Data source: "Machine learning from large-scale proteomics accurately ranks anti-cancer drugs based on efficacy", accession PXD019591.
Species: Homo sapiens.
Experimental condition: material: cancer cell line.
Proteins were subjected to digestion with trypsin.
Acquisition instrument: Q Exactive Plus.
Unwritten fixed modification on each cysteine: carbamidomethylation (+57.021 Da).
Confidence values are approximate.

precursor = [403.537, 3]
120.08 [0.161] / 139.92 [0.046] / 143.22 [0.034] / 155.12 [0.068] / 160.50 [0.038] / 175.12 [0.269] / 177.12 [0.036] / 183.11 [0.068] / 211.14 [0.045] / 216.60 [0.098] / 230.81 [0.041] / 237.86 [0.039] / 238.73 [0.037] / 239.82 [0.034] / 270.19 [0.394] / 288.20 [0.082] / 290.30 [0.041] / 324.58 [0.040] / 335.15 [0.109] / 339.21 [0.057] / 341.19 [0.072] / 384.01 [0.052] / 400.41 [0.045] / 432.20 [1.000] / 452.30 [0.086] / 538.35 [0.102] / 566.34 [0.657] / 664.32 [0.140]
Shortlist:
1. RLS[Phospho]LNLPCR - confident
Chemical formula: C47H86N17O16PS; Monoisotopic mass: 1207.5897 Da; Backbone bonds with an ion: 5 of 8; Precursor neutral mass: 1207.589 Da
Peak assignments:
  175.12 y1
  335.15 y2
  432.20 y3
  216.60 y3^2
  270.19 b2
  664.32 b5
  339.21 b3-98
  452.30 b4-98
  566.34 b5-98
  211.14 internal-LP